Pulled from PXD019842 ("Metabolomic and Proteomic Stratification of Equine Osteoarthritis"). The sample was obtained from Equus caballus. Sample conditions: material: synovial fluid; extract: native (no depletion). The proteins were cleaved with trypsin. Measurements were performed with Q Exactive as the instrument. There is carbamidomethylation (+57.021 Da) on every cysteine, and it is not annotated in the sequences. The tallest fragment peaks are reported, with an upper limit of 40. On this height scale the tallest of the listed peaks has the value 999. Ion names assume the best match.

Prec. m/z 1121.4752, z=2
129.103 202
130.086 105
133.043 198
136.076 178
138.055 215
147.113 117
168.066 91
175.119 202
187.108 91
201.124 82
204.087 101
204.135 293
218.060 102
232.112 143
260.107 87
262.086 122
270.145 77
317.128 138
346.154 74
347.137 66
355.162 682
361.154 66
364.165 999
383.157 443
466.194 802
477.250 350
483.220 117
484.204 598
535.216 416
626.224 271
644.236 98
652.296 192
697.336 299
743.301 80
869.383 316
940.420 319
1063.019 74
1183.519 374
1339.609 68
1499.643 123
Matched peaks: {"129.103": "y1-H2O", "130.086": "y1-NH3", "133.043": "immonium C(cam)", "136.076": "immonium Y", "147.113": "y1", "187.108": "y2-NH3", "201.124": "internal-VT", "204.135": "y2", "218.060": "internal-CG", "232.112": "internal-CV-CO", "260.107": "internal-CV", "262.086": "internal-TC", "317.128": "internal-VCG", "346.154": "y3-H2O", "347.137": "y3-NH3", "355.162": "a4", "361.154": "internal-VTC", "364.165": "y3", "383.157": "b4", "466.194": "b5-H2O", "477.250": "y4", "484.204": "b5", "626.224": "b6-H2O", "644.236": "b6", "697.336": "y6", "743.301": "b7", "869.383": "y8", "940.420": "y9", "1183.519": "y11", "1339.609": "y13", "1499.643": "y14"}
Peptide candidates:
  [-17.0265]-QGDVTCVCGVGWAGDGYICGK (secure, 99%)
Calculated mass: 2240.9289 Da
Precursor mass error: +3.1 ppm
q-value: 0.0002
Species: Equus caballus